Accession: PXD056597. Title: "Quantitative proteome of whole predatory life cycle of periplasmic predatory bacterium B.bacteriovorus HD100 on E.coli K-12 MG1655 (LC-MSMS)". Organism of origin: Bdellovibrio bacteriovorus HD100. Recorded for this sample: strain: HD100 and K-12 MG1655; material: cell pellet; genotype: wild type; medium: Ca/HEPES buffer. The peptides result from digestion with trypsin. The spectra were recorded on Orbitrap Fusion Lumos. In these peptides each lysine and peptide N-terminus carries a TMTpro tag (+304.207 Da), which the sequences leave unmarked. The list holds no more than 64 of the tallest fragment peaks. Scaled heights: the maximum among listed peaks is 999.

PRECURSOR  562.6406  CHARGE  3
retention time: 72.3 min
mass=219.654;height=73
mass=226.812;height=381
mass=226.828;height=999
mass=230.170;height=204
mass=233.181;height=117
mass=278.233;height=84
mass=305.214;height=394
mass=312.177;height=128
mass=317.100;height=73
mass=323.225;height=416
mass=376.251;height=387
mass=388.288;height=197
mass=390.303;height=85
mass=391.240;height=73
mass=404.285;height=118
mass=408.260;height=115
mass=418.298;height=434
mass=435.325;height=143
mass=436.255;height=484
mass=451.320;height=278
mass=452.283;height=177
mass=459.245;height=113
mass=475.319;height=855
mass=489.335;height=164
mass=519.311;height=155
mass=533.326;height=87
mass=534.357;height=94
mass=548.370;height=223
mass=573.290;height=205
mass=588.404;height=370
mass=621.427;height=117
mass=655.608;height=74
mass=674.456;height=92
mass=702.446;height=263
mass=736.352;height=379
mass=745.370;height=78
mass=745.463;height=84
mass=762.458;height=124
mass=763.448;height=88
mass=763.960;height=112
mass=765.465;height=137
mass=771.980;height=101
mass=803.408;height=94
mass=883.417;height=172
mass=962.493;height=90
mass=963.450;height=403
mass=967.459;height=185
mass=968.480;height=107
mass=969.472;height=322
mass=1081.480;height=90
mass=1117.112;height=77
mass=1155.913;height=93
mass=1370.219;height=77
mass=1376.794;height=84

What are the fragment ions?
intact tag: 305.214
y2: 312.177
b1: 376.251
y3: 459.245
b2: 475.319
y4: 573.290
b3: 588.404
a4: 674.456
b4: 702.446
y5: 736.352
y6: 883.417
y8-NH3: 1081.480

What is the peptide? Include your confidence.
AVLNTFYNFHR (high)

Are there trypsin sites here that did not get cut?
No missed cleavages.

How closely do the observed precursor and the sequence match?
The calculated m/z equals 562.6409; accordingly, the error equals -0.6 ppm.